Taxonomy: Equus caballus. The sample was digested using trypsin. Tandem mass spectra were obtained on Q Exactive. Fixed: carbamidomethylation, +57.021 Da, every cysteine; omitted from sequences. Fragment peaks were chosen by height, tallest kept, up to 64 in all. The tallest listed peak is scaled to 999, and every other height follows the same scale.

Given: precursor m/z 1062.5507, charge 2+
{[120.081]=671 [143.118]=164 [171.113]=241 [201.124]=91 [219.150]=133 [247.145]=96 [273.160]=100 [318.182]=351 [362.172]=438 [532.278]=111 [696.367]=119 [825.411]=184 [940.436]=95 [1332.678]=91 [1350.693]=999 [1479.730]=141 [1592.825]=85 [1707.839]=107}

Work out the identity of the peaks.
120.081: imm(F)
143.118: a2
171.113: b2
201.124: internal TV
219.150: internal VF-CO
247.145: internal VF
318.182: b3
362.172: internal FVD
532.278: b5
696.367: y6
825.411: y7
940.436: y8
1332.678: y12-H2O
1350.693: y12
1479.730: y13
1592.825: y14
1707.839: y15

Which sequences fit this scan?
AVFVDLEPTVIDEVRTGTY
Assignment confidence: confident